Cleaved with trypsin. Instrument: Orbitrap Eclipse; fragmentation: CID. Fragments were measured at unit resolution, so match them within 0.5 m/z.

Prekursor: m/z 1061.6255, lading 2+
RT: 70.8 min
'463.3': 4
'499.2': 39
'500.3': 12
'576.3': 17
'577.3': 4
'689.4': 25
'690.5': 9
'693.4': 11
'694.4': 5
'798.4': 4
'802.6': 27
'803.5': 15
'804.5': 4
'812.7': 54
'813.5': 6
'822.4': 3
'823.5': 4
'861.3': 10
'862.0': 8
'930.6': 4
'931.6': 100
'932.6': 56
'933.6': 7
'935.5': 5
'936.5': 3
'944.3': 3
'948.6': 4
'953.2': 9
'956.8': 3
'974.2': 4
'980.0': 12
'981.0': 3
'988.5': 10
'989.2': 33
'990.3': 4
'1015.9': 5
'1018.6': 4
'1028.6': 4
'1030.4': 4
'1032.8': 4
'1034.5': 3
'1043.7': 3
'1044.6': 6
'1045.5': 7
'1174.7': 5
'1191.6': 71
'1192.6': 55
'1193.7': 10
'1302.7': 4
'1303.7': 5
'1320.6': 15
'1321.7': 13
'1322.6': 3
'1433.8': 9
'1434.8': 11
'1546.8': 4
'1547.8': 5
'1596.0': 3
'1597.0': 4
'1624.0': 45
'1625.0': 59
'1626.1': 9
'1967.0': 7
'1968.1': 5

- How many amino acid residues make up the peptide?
  A total of 14 residues.

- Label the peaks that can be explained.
  931.6 y6 or b6; 1191.6 y8; 1192.6 y8+i; 812.7 b9^2; 1624.0 b9; 499.2 y5; 802.6 b5; 689.4 b4; 576.3 b3; 803.5 b5+i; 1320.6 y9; 1321.7 y9+i; 500.3 y5+i; 988.5 b13^2; 861.3 b10^2; 690.5 b4+i; 953.2 b12^2; 1433.8 y10; 1303.7 y9-NH3; 463.3 b2; 1028.6 b7; 577.3 b3+i; 1546.8 y11; 1302.7 y9-H2O; 1596.0 a9

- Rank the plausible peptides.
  {"(tmtpro)-SALLLEPYK(tmtpro)PPSAQ": 0.99}

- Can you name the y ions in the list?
  y5, y8, y9, y10 and y11.